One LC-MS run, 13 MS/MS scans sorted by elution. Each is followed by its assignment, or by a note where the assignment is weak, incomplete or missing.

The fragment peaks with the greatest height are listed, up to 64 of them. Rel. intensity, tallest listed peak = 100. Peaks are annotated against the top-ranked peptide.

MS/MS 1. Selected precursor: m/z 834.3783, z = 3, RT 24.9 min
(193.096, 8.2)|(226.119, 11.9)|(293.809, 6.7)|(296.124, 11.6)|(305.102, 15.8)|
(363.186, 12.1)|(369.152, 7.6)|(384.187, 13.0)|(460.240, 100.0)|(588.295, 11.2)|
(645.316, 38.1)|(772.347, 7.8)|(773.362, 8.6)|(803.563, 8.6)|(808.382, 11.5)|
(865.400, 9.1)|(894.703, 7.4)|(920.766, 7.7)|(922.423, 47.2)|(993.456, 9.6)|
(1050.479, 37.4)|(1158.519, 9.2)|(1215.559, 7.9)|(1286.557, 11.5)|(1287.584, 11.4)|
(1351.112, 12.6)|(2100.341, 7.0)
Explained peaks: 226.119 [internal-QP], 363.186 [y3], 384.187 [b4], 460.240 [y4], 588.295 [y6], 645.316 [y7], 808.382 [y8], 865.400 [y9], 922.423 [y10], 993.456 [y11], 1050.479 [y12], 1158.519 [b13], 1286.557 [b15]
Candidates, best first:
1. APSQPQYASGGGGAGYGAGGYGGAPSEK isolated at M+2: 90%
Calculated mass: 2498.1098 Da; Matched intensity: 71%; Bonds covered: 12 of 27; Order not fixed by the main ion series: A1-Q4, P5-G13, A14-G15, G23-A24, S26-K28

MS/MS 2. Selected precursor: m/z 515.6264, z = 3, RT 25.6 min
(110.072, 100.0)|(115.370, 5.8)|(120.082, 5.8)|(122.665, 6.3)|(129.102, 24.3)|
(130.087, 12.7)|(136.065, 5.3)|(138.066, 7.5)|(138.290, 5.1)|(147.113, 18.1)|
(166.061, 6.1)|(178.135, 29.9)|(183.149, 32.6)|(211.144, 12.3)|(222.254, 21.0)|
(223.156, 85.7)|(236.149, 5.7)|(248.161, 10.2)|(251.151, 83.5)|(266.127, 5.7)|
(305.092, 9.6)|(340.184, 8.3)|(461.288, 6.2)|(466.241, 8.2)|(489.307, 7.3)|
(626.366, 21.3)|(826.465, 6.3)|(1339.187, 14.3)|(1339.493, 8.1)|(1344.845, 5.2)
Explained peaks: 110.072 [H immonium], 129.102 [y1-H2O], 130.087 [y1-NH3], 147.113 [y1], 183.149 [internal-LP-CO], 211.144 [internal-LP], 223.156 [a2], 236.149 [y4-H2O²⁺], 248.161 [y2], 251.151 [b2], 266.127 [internal-HQ], 461.288 [b4], 466.241 [internal-QSIH], 489.307 [y4], 626.366 [y5], 826.465 [y7]
Candidates, best first:
1. HLPLEQSIHQITK isolated at M+1: 99%
Calculated mass: 1542.8518 Da; Matched intensity: 76%; Bonds covered: 7 of 12; Order not fixed by the main ion series: H1-L2, P3-L4, E5-Q6, S7-I8, Q10-I11

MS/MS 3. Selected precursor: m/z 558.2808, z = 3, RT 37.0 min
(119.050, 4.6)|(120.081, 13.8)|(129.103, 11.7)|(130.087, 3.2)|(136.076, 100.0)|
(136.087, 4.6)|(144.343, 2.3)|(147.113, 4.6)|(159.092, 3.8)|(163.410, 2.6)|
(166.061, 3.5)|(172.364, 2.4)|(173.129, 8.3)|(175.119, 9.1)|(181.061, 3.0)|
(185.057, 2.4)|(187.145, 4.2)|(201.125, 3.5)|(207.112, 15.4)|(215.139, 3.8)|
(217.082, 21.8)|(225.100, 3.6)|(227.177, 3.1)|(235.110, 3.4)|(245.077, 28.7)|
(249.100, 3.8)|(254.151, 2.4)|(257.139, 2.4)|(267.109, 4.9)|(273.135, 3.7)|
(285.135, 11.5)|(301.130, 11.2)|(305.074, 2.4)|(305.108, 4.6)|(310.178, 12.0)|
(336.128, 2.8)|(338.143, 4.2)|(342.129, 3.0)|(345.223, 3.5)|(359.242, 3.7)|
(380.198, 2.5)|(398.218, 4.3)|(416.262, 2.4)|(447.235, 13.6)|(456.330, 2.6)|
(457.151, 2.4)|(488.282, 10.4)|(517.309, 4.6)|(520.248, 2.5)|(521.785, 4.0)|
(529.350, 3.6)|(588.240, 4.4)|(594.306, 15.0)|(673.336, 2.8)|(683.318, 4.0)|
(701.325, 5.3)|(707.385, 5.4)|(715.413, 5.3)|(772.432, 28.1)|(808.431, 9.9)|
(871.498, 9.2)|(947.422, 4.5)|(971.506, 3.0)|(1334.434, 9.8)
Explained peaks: 120.081 [F immonium], 129.103 [y1-H2O], 130.087 [y1-NH3], 136.076 [Y immonium], 147.113 [y1], 173.129 [internal-SL-CO], 187.145 [internal-TL-CO], 201.125 [internal-SL], 207.112 [a2], 215.139 [internal-TL], 225.100 [internal-HS], 235.110 [b2], 249.100 [internal-EH-H2O], 257.139 [internal-FH-CO], 267.109 [internal-EH], 273.135 [internal-HY-CO], 285.135 [internal-FH], 301.130 [internal-HY], 310.178 [y2], 398.218 [internal-LFH], 447.235 [y3], 588.240 [b5], 594.306 [y4], 673.336 [a6], 683.318 [b6-H2O], 701.325 [b6], 707.385 [y5], 808.431 [y6], 947.422 [b8-H2O], 971.506 [y7]
Candidates, best first:
1. YAEHSLYTLFHYK isolated at M+1: 99%
Calculated mass: 1670.8093 Da; Matched intensity: 59%; Bonds covered: 9 of 12; Order not fixed by the main ion series: Y1-A2, E3-S5

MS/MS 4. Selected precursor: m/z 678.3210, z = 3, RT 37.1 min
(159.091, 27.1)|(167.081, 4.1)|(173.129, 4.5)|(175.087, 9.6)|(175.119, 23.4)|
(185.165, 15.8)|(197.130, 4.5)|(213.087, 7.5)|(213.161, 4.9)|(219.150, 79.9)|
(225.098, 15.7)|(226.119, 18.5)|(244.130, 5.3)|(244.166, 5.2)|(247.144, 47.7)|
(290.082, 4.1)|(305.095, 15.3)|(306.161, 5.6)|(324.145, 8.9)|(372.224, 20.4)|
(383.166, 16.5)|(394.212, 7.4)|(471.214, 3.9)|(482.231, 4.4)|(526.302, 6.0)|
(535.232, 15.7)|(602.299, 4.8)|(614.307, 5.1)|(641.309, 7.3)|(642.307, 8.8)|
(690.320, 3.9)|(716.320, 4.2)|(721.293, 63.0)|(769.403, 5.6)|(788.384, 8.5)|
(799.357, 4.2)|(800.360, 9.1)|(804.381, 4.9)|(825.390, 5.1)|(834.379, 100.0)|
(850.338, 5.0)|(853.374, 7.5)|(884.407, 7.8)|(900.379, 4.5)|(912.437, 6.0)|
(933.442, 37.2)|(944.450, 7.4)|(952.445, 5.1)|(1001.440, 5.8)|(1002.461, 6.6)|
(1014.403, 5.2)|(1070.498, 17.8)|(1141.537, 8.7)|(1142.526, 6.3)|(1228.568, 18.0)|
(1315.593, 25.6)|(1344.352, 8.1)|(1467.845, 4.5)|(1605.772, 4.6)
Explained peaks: 159.091 [W immonium], 175.119 [y1], 185.165 [internal-VL-CO], 213.161 [internal-VL], 219.150 [a2], 225.098 [internal-HS], 247.144 [b2], 290.082 [internal-C(cam)E], 324.145 [internal-WH], 383.166 [internal-HSSA], 394.212 [b3], 471.214 [internal-FWH], 535.232 [y4], 721.293 [y6], 804.381 [b6], 834.379 [y7], 884.407 [y15-H2O²⁺], 933.442 [y8], 944.450 [b8-H2O], 1070.498 [y9], 1141.537 [y10], 1228.568 [y11], 1315.593 [y12]
Candidates, best first:
1. FVFWHSSAHVLGEAC(cam)ER isolated at M+1: 99%
Calculated mass: 2030.9421 Da; Matched intensity: 69%; Bonds covered: 11 of 16; Order not fixed by the main ion series: F1-V2, W4-H5, G12-E13, A14-E16

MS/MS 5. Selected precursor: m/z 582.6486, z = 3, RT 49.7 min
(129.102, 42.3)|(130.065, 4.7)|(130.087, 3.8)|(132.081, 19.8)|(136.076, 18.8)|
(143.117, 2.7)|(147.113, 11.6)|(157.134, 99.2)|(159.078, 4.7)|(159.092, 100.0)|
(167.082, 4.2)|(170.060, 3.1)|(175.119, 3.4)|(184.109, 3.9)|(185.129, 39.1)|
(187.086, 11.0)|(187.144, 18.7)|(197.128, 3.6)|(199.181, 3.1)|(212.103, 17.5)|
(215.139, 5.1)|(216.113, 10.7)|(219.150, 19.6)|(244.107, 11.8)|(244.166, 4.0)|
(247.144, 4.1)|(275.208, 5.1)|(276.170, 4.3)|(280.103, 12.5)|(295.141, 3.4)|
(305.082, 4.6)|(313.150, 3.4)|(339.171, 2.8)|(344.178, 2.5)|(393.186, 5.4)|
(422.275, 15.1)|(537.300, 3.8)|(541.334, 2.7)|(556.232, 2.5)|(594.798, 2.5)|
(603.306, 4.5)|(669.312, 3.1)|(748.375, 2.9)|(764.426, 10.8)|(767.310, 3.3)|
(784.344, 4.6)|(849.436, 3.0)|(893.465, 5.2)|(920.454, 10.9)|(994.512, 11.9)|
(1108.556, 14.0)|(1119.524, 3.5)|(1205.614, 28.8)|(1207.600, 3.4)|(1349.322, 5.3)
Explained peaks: 129.102 [y1-H2O], 130.087 [y1-NH3], 147.113 [y1], 157.134 [a2], 159.092 [W immonium], 184.109 [internal-PN-CO], 185.129 [b2], 212.103 [internal-PN], 216.113 [internal-GW-CO], 244.107 [internal-GW], 275.208 [y2], 276.170 [internal-FK], 295.141 [internal-PNT-H2O], 313.150 [internal-PNT], 422.275 [y3], 537.300 [y4], 556.232 [internal-PNTEN], 594.798 [y10-NH3²⁺], 603.306 [y10²⁺], 669.312 [internal-PNTENL], 764.426 [y6], 893.465 [y7], 994.512 [y8], 1108.556 [y9], 1205.614 [y10]
Candidates, best first:
1. AILGWPNTENLDFKK: 99%
Calculated mass: 1744.9148 Da; Error: +5.2 ppm; Matched intensity: 70%; Bonds covered: 10 of 14; Order not fixed by the main ion series: A1-I2, L3-W5, N10-L11

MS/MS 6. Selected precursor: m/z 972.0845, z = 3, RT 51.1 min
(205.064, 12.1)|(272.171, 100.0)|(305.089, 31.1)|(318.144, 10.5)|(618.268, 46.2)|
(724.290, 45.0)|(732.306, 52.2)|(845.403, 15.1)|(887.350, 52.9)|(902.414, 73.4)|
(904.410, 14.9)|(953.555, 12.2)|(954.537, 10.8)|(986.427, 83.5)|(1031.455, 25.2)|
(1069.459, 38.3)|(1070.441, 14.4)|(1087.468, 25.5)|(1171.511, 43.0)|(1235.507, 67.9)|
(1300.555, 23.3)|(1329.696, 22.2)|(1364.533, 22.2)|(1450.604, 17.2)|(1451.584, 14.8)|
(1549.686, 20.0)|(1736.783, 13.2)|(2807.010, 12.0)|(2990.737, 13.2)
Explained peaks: 205.064 [internal-GM(ox)], 272.171 [y2], 618.268 [y5], 724.290 [b7], 732.306 [y6], 845.403 [y7], 887.350 [b8], 902.414 [y8], 986.427 [b9], 1031.455 [y9], 1069.459 [b10-H2O], 1087.468 [b10], 1171.511 [y11-CH4SO], 1235.507 [y11], 1300.555 [y12-CH4SO], 1364.533 [y12], 1450.604 [b13], 1549.686 [b14]
Candidates, best first:
1. HGLEDGDYVTFSEVEGM(ox)EGLNGC(cam)EPR isolated at M+1: 99%
Calculated mass: 2912.2229 Da; Matched intensity: 82%; Bonds covered: 13 of 25; Order not fixed by the main ion series: H1-D7, F11-E13, G16-M17, G22-E24, P25-R26

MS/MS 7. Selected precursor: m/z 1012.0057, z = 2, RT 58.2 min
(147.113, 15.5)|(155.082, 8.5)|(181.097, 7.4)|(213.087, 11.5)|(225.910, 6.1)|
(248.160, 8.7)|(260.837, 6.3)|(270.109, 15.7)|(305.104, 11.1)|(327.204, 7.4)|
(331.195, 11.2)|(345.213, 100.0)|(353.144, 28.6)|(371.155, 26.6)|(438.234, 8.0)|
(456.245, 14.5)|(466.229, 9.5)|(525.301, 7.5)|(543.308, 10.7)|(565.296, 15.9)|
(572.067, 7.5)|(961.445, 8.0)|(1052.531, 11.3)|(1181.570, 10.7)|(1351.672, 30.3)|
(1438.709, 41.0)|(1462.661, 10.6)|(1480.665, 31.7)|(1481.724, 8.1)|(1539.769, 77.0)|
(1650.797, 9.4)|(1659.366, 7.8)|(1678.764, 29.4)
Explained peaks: 147.113 [y1], 155.082 [b2], 213.087 [internal-PD], 248.160 [y2], 270.109 [b3], 327.204 [y3-H2O], 345.213 [y3], 353.144 [b4-H2O], 371.155 [b4], 466.229 [b5-H2O], 525.301 [y5-H2O], 543.308 [y5], 1181.570 [y10], 1351.672 [y12], 1438.709 [y13], 1462.661 [b14-H2O], 1480.665 [b14], 1539.769 [y14], 1650.797 [a16], 1678.764 [b16]
Candidates, best first:
1. GPDTITSGLEVTWTPTPTK + a sodium ion in place of a proton (+21.982 Da) (site open): 90%

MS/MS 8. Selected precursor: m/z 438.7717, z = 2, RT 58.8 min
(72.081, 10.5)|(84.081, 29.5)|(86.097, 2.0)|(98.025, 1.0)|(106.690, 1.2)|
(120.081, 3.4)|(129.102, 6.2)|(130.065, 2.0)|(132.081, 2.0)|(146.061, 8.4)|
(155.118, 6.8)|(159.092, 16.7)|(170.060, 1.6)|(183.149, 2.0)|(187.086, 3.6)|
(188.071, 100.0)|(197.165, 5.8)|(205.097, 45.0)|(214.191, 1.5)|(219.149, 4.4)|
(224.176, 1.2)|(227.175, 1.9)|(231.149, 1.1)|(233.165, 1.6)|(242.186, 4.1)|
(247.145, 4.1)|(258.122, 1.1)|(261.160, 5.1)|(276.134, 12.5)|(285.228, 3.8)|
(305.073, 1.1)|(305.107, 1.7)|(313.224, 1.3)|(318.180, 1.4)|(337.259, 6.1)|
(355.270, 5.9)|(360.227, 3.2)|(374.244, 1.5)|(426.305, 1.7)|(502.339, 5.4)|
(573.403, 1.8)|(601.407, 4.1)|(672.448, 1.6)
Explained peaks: 72.081 [V immonium], 84.081 [K-NH3 immonium], 86.097 [L/I immonium], 120.081 [F immonium], 159.092 [W immonium], 187.086 [y1-H2O], 205.097 [y1], 214.191 [a2], 224.176 [b2-H2O], 242.186 [b2], 258.122 [y2-H2O], 276.134 [y2], 318.180 [internal-FVA], 337.259 [b3-H2O], 355.270 [b3], 360.227 [internal-IFV], 374.244 [internal-LIF], 502.339 [b4], 601.407 [b5], 672.448 [b6]
Candidates, best first:
1. KLIFVAW: 99%
Calculated mass: 875.5269 Da; Error: +2.2 ppm; Matched intensity: 49%; Bonds covered: 5 of 6; Order not fixed by the main ion series: K1-L2

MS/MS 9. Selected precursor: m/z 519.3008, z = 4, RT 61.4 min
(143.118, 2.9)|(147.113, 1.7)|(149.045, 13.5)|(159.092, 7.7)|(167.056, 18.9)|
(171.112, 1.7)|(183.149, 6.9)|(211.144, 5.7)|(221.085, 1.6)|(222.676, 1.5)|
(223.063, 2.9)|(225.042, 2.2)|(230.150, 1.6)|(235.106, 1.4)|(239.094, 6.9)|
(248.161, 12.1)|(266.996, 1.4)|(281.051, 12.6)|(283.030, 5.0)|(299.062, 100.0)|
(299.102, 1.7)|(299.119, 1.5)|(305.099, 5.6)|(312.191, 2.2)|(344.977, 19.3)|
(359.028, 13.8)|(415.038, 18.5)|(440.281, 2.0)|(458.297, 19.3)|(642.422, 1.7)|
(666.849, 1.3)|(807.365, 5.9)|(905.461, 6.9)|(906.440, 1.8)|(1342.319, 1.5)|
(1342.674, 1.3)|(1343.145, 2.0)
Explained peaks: 143.118 [a2], 147.113 [y1], 159.092 [W immonium], 171.112 [b2], 230.150 [y2-H2O], 248.161 [y2], 440.281 [y4-H2O], 458.297 [y4], 642.422 [y6], 666.849 [b12²⁺], 905.461 [b8]
Candidates, best first:
1. AVIAHFHEWLAGVALPLTK isolated at M+1: 90%
Calculated mass: 2072.1571 Da; Matched intensity: 19%; Bonds covered: 7 of 18; Order not fixed by the main ion series: A1-V2, I3-E8, W9-G12, A14-L15, P16-L17

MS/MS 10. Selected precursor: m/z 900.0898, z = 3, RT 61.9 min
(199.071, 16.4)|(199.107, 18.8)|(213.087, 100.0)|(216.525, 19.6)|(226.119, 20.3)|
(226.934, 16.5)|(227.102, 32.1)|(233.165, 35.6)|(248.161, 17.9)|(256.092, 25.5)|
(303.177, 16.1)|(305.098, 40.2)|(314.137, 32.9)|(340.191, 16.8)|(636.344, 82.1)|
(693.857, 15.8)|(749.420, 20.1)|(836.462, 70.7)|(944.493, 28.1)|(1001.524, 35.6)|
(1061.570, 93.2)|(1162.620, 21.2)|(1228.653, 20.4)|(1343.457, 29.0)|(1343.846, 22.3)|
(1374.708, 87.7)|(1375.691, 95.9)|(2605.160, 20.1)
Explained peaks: 199.107 [internal-TP], 213.087 [internal-PD], 226.119 [internal-PQ], 227.102 [internal-PE], 233.165 [a2], 303.177 [y2], 636.344 [y5], 836.462 [y7], 1061.570 [y9], 1162.620 [y10], 1374.708 [y12]
Candidates, best first:
1. LFETDDN(deam)M(ox)PEIPDTPQSIYAVQR isolated at M+2: 65%
2. LFETDDNM(ox)PEIPDTPQSIYAVQR isolated at M+3: 25%

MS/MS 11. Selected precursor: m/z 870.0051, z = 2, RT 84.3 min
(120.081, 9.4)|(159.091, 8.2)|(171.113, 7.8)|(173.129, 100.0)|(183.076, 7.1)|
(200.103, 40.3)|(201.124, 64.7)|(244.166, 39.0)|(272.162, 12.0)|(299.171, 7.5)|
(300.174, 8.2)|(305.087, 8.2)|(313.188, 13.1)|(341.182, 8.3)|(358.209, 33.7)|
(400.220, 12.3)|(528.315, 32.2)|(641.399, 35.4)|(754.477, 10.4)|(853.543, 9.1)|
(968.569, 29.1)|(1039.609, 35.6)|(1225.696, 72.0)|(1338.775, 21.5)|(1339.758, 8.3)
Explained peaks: 159.091 [W immonium], 171.113 [internal-VA], 173.129 [a2], 200.103 [internal-AQ], 201.124 [b2], 244.166 [y2], 272.162 [b3], 299.171 [internal-VAQ], 313.188 [internal-AQL], 341.182 [y3-NH3], 358.209 [y3], 400.220 [b4], 528.315 [y5], 641.399 [y6], 754.477 [y7], 853.543 [y8], 968.569 [y9], 1039.609 [y10], 1225.696 [y11], 1338.775 [y12]
Candidates, best first:
1. TVAQLWADVILGLNPK isolated at M+1: 99%
Calculated mass: 1736.9825 Da; Matched intensity: 93%; Bonds covered: 12 of 15; Order not fixed by the main ion series: T1-V2, G12-L13, P15-K16

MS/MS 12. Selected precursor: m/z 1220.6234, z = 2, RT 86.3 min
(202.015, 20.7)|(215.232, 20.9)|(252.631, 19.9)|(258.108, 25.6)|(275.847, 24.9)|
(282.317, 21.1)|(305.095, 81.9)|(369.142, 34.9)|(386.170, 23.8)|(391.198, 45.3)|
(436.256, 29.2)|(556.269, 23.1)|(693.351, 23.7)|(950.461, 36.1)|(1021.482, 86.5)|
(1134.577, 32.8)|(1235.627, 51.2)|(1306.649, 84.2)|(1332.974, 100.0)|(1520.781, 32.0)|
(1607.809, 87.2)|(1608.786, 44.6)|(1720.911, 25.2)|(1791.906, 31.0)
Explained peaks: 258.108 [internal-QE], 391.198 [b3], 436.256 [y4], 693.351 [y6], 950.461 [y9], 1021.482 [y10], 1134.577 [y11], 1235.627 [y12], 1306.649 [y13], 1520.781 [y15], 1607.809 [y16], 1720.911 [y17]
Candidates, best first:
1. YVQEQALSTIATIADAAEQAFAK isolated at M+1: 80%
2. YVQEQ(deam)ALSTIATIADAAEQAFAK: 10%

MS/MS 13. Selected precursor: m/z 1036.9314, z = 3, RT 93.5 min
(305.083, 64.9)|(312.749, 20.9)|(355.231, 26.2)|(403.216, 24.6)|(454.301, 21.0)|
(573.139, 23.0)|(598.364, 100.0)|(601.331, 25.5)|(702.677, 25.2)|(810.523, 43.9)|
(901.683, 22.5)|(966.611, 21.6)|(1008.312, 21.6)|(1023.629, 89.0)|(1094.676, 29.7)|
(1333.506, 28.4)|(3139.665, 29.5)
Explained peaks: 355.231 [internal-GLLA], 454.301 [b5], 598.364 [y5], 810.523 [y7], 966.611 [y9], 1023.629 [y10], 1094.676 [y11]
Candidates, best first:
1. VGLLAPNTPAFLESVYGIVAAGGVIVPVNIR isolated at M+2: 55%
2. something else: 45%

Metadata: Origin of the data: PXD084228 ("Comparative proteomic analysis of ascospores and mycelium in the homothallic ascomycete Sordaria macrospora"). Sample source (organism): Sordaria macrospora. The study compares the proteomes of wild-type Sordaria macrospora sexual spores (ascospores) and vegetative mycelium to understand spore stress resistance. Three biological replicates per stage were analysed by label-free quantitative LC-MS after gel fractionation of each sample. Recorded for this sample: genotype: wild type; medium: SWG medium. The peptides result from digestion with trypsin. Peptides were fragmented with HCD and the spectra were recorded on Q Exactive HF.